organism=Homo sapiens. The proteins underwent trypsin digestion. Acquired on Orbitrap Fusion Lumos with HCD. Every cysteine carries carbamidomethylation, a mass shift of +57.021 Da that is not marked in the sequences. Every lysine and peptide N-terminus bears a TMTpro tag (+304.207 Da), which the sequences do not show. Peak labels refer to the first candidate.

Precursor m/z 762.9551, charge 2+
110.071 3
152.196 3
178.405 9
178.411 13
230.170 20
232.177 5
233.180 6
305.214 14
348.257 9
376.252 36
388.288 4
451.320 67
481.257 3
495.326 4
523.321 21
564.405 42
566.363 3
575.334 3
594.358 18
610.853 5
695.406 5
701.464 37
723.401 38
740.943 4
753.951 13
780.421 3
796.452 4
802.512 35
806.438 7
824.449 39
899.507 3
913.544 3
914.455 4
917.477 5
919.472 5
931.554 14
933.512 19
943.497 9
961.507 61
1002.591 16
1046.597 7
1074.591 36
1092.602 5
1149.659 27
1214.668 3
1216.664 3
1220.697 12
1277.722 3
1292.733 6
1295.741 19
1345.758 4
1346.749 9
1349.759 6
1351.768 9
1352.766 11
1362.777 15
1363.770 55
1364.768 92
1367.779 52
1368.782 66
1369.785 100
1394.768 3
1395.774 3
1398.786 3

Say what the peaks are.
110.07	imm H
305.21	whole tag
348.26	a1
376.25	b1
451.32	y1
481.26	b6^2
495.33	a2
523.32	b2
564.41	y2
566.36	a3
575.33	y7^2
594.36	b3
695.41	a4
701.46	y3
723.40	b4
753.95	precursor-H2O^2
796.45	a5
802.51	y4
806.44	b5-H2O
824.45	b5
913.54	y5-H2O
931.55	y5
933.51	a6
943.50	b6-H2O
961.51	b6
1002.59	y6
1046.60	a7
1074.59	b7
1149.66	y7

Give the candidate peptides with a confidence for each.
AFAETHIK
Certainty: near certain

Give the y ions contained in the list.
y1, y2, y3, y4, y5, y6 and y7.

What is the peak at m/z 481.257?
m/z: 481.257 | Ion: b6^2 | Description: the first 6 residues (AFAETH), charge 2+

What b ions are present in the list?
b1, b2, b3, b4, b5, b6 and b7.

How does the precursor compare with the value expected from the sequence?
Against the calculated m/z of 762.9551, the error is 0.0 ppm.